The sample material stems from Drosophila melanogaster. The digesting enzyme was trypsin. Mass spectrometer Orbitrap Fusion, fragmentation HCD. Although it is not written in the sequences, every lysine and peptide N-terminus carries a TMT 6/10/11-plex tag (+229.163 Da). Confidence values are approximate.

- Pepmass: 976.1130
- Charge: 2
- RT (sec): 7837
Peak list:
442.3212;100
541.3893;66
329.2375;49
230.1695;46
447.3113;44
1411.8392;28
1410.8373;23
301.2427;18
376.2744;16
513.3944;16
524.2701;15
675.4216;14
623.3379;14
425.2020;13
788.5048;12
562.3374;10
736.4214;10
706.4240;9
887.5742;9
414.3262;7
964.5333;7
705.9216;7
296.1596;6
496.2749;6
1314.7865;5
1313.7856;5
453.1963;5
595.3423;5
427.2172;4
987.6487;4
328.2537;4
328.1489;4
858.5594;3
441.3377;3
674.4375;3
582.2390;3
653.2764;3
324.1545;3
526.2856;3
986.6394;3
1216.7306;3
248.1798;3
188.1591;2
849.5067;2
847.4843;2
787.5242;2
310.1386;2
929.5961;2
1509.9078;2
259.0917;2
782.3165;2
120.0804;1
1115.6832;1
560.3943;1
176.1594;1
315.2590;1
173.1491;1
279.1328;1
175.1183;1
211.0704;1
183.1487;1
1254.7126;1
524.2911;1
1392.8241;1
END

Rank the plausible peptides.
VLVPPTEVVILDAK (99%)

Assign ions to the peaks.
230.1695 (tag ion), 296.1596 (int PPT), 301.2427 (a_1), 310.1386 (int PTE-H2O), 328.1489 (int PTE), 329.2375 (b_1), 376.2744 (y_1), 414.3262 (a_2), 425.2020 (int PPTE), 427.2172 (int PTEV), 442.3212 (b_2), 447.3113 (y_2), 513.3944 (a_3), 524.2701 (int PPTEV), 526.2856 (int PTEVV), 541.3893 (b_3), 562.3374 (y_3), 623.3379 (int PPTEVV), 675.4216 (y_4), 705.9216 (y_11(2+)), 706.4240 (y_11(2+) isotope), 788.5048 (y_5), 887.5742 (y_6), 986.6394 (y_7), 1115.6832 (y_8), 1216.7306 (y_9), 1313.7856 (y_10), 1314.7865 (y_10 isotope), 1392.8241 (y_11-H2O), 1410.8373 (y_11), 1411.8392 (y_11 isotope), 1509.9078 (y_12)

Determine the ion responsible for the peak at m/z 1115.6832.
The ion observed at m/z 1115.6832 is y_8. It represents the last 8 residues (EVVILDAK), charge 1+.

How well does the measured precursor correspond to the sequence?
With a calculated m/z of 976.1158, the error comes to -2.9 ppm.